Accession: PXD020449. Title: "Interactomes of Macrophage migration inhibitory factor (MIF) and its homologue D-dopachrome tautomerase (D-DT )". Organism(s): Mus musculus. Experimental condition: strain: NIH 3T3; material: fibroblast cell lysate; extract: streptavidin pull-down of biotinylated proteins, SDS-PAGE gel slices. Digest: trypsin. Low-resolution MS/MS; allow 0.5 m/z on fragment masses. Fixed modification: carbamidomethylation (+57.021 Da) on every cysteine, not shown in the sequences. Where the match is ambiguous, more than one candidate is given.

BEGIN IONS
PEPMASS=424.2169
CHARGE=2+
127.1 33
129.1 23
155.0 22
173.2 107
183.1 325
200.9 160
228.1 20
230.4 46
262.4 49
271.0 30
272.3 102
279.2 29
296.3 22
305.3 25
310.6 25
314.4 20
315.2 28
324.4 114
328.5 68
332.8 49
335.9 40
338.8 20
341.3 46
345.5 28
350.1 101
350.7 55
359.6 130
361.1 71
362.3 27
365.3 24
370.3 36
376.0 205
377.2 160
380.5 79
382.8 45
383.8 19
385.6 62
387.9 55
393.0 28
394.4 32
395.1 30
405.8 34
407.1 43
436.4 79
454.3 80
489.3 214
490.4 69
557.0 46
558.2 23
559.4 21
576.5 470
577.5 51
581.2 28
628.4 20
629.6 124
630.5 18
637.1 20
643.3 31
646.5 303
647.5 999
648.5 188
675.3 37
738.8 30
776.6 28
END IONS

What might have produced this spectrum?
1. AEASGASVR [0.99]

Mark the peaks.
[(173.2, "a2"), (183.1, "b2-H2O"), (200.9, "b2"), (272.3, "b3"), (324.4, "y7^2"), (341.3, "b4-H2O"), (489.3, "y5"), (490.4, "y5 isotope"), (576.5, "y6"), (577.5, "y6 isotope"), (629.6, "y7-H2O"), (647.5, "y7"), (648.5, "y7 isotope"), (776.6, "y8")]